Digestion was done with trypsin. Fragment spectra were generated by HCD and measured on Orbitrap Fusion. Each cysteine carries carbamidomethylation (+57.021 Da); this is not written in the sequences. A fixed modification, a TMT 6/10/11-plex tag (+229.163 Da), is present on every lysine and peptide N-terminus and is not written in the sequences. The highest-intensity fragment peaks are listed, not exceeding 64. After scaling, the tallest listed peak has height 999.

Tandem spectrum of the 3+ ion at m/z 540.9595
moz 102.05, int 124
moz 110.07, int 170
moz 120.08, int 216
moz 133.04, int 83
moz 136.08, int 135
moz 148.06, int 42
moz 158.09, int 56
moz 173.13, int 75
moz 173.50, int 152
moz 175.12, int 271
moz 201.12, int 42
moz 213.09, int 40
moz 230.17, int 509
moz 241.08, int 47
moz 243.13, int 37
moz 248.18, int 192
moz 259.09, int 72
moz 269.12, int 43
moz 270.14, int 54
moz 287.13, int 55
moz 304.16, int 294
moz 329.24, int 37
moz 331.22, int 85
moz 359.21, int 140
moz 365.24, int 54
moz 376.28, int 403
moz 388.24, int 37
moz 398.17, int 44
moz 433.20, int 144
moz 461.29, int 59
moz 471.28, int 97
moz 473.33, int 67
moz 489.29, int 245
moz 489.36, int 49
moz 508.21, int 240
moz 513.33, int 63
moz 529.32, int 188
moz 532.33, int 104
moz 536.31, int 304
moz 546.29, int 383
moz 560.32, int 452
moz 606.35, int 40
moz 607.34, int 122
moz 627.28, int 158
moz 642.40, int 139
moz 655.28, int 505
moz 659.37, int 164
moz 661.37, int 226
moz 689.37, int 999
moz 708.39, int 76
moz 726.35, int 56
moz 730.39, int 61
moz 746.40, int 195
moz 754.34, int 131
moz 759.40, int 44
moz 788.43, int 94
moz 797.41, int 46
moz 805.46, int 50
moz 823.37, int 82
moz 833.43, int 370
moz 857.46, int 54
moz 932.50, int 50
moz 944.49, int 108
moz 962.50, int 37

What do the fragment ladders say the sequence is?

A precursor at m/z 540.9595 with charge 3+ means a neutral mass of 1619.857 Da.

Start at 19.018 (water plus a proton) and follow the y series from the C-terminus:
y1 175.12: +156.10 = R
y2 304.16: +129.04 = E
y3 433.20: +129.04 = E
y4 546.29: +113.09 = L/I
y5 659.37: +113.08 = L/I
y6 746.40: +87.03 = S
y7 833.43: +87.03 = S
y8 932.50: +99.07 = V
Remaining mass between the last y ion and MH+: 688.36 = an unresolved gap

The b ladder begins at 1.007 (a proton) and is read from the N-terminus:
b1 331.22: +330.21 = T with the terminal +229.16
b2 388.24: +57.02 = G
b3 489.29: +101.05 = T
b4 560.32: +71.03 = A
b5 689.37: +129.05 = E
b6 788.43: +99.06 = V
b8 962.50: +174.07 = tentatively S + S

Answer: the peptide is TGTAEVSSILEER, with calculated mass 1619.857 Da. The steps do not tell L from I, so the letters chosen there are not shown by the ladders.

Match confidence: 0.99
Explained peaks: b5 (689.37); intact tag (230.17); b4 (560.32); y4 (546.29); y7 (833.43); y2 (304.16); y1 (175.12); b3 (489.29); a5 (661.37); y6 (746.40); y5 (659.37); y3 (433.20); imm(E) (102.05); b8-H2O (944.49); a4 (532.33); b3-H2O (471.28); b6 (788.43); b1 (331.22); SI-CO internal (173.13); EE internal (259.09); a3 (461.29); y1-NH3 (158.09); y2-NH3 (287.13); b7-H2O (857.46); y8 (932.50); EE-H2O internal (241.08); SI internal (201.12); LE internal (243.13); b2 (388.24); b8 (962.50)